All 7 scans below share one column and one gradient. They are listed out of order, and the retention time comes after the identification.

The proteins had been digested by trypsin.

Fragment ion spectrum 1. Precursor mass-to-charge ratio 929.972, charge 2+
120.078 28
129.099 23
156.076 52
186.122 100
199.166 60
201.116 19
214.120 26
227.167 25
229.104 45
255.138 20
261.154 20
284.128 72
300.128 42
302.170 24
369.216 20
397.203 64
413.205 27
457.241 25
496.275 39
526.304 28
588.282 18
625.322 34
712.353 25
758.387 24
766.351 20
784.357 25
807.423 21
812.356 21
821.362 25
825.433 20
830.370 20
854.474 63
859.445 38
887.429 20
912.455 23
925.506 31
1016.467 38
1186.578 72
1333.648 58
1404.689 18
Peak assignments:
156.076	y1+ +H
457.241	y4+ +TTV
588.282	y5+ +M
758.387	y7+ +GL
887.429	y8+ +E
1016.467	y9+ +E
1186.578	y11+ +GI
1333.648	y12+ +F
1404.689	y13+ +A
526.304	b5+
300.128	int. NNA
302.170	int. TTV
Best match: IINNAFGIEEGLMTTVH
Reliability: 99%
Eluted at 60.9 min

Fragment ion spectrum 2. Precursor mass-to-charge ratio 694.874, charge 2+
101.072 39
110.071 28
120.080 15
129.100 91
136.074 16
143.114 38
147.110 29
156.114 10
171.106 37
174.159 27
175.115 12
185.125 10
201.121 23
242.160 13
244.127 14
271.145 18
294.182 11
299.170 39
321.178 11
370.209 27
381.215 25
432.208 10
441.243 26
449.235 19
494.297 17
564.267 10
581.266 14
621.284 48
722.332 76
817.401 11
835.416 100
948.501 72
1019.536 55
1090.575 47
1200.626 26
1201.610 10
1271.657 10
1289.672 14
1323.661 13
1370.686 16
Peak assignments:
321.178	y3+ +SSK
449.235	y4+ +Q
564.267	y5+ +D
621.284	y6+ +G
722.332	y7+ +T
835.416	y8+ +L
948.501	y9+ +I
1019.536	y10+ +A
1090.575	y11+ +A
299.170	b3+ +AVQ
370.209	b4+ +A
441.243	b5+ +A
432.208	y4-NH3+
817.401	y8-H2O+
1200.626	y12-H2O+
1201.610	y12-NH3+
101.072	immonium Q
Best match: AVQAAILTGDQSSK
Reliability: 99%
Eluted at 15.7 min

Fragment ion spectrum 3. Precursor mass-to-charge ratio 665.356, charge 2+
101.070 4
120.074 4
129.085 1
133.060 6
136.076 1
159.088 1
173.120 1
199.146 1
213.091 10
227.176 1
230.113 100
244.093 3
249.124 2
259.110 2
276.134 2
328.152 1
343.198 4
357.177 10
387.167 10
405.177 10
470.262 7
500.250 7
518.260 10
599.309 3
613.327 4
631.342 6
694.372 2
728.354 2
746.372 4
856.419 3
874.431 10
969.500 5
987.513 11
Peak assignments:
133.060	y1+ +N
230.113	y2+ +P
343.198	y3+ +L
405.177	b3+ +EFQ
518.260	b4+ +I
631.342	b5+ +I
746.372	b6+ +D
874.431	b7+ +Q
987.513	b8+ +L
259.110	b2-H2O+
387.167	b3-H2O+
500.250	b4-H2O+
728.354	b6-H2O+
856.419	b7-H2O+
969.500	b8-H2O+
249.124	a2+
227.176	int. II
244.093	int. DQ
276.134	int. FQ
357.177	int. IDQ
470.262	int. QIID
101.070	immonium Q
Best match: EFQIIDQLLPN
Reliability: 99%
Eluted at 79.7 min

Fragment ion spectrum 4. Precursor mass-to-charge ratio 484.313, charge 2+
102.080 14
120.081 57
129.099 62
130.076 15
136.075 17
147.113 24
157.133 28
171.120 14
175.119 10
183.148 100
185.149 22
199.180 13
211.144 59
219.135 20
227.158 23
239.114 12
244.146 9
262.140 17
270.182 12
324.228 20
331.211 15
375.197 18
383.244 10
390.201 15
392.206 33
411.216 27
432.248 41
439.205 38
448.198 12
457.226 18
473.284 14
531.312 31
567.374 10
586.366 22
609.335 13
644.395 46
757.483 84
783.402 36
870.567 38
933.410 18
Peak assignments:
147.113	y1+ +K
262.140	y2+ +D
432.248	y4+ +GL
531.312	y5+ +V
644.395	y6+ +L
757.483	y7+ +L
870.567	y8+ +L
211.144	b2+ +PL
324.228	b3+ +L
183.148	a2+
270.182	int. LVG
Best match: PLLLVGLDK
Reliability: 99%
Eluted at 49.5 min

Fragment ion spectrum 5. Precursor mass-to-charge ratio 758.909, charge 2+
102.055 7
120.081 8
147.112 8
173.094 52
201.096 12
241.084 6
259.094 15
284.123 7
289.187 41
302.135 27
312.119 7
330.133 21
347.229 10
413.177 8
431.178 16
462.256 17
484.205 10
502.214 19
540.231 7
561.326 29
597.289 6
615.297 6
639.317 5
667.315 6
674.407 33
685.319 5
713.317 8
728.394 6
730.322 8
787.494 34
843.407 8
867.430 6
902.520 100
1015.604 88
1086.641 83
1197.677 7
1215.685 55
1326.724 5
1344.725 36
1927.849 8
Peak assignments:
147.112	y1+ +K
347.229	y3+ +SI
462.256	y4+ +D
561.326	y5+ +V
674.407	y6+ +I
787.494	y7+ +L
902.520	y8+ +D
1015.604	y9+ +L
1086.641	y10+ +A
1215.685	y11+ +E
1344.725	y12+ +E
173.094	b2+ +TA
302.135	b3+ +E
431.178	b4+ +E
502.214	b5+ +A
615.297	b6+ +L
730.322	b7+ +D
843.407	b8+ +L
1197.677	y11-H2O+
1326.724	y12-H2O+
284.123	b3-H2O+
484.205	b5-H2O+
597.289	b6-H2O+
241.084	int. EE-H2O
259.094	int. EE
102.055	immonium E
Best match: TAEEALDLIVDSIK
Reliability: 99%
Eluted at 75.9 min

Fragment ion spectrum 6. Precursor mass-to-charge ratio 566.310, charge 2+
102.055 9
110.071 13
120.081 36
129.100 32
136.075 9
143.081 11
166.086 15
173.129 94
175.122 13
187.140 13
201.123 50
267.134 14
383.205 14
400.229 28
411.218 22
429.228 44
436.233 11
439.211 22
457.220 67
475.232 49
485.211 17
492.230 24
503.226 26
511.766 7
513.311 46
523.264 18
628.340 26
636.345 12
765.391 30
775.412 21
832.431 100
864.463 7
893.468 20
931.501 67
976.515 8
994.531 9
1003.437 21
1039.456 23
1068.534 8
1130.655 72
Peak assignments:
175.122	y1+ +R
400.229	y3+ +PQ
513.311	y4+ +L
628.340	y5+ +D
775.412	y6+ +F
832.431	y7+ +G
931.501	y8+ +V
201.123	b2+ +SI
383.205	y3-NH3+
173.129	a2+
120.081	immonium F
Best match: SIVGFDLPQR
Reliability: 99%
Eluted at 41.7 min

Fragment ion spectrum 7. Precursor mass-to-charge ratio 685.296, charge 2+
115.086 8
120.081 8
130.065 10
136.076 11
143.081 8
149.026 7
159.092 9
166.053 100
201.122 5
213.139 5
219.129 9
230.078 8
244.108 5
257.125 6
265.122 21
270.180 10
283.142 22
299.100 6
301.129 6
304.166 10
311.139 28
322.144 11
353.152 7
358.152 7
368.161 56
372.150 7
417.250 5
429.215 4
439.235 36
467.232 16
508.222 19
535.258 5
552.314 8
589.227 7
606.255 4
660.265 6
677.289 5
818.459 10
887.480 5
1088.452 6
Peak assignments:
166.053	y1+ +M(ox)
265.122	y2+ +V
322.144	y3+ +G
508.222	y4+ +W
143.081	b2+ +AA
257.125	b3+ +N
372.150	b4+ +D
606.255	b6+ +SF
677.289	b7+ +A
201.122	y2-CH4SO+
589.227	b6-NH3+
660.265	b7-NH3+
1088.452	b11-NH3+
115.086	a2+
230.078	int. ND
244.108	int. WG
301.129	int. NW
358.152	int. NWG
120.081	immonium F
159.092	immonium W
Best match: AANDSFAANWGVM(ox)
Reliability: 99%
Eluted at 46.7 min